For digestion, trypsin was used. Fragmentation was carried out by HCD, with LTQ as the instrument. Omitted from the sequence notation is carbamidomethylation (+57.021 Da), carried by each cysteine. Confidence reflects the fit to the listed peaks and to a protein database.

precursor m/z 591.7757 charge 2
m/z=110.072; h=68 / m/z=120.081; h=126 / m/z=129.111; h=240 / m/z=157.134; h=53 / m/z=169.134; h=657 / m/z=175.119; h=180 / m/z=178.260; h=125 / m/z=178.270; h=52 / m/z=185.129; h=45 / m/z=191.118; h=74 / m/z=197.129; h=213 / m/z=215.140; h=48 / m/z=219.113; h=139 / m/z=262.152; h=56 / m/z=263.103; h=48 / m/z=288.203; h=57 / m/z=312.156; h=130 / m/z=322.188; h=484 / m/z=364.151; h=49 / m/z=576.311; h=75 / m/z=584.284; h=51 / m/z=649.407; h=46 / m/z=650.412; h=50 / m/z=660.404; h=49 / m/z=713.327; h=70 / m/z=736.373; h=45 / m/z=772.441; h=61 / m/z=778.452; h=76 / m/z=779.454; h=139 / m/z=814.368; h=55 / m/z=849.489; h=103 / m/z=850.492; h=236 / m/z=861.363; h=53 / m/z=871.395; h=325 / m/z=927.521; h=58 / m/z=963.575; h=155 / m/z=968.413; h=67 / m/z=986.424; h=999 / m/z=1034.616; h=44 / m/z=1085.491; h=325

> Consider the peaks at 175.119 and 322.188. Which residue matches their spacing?
It works out to 147.069, which fits phenylalanine (F) (residue mass 147.068).

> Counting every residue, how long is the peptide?
10 residues in total.

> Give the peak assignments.
175.119 -> y1, 322.188 -> y2, 584.284 -> y4, 713.327 -> y5, 814.368 -> y6, 871.395 -> y7, 986.424 -> y8, 1085.491 -> y9, 197.129 -> b2, 312.156 -> b3, 861.363 -> b8, 968.413 -> y8-H2O, 169.134 -> a2, 263.103 -> FD internal, 120.081 -> immonium F

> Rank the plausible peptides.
{"PVDGTEFDFR": "99%"}

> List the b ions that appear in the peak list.
b2, b3 and b8.

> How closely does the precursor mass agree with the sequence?
The error is +1.3 ppm, given a calculated m/z of 591.7749.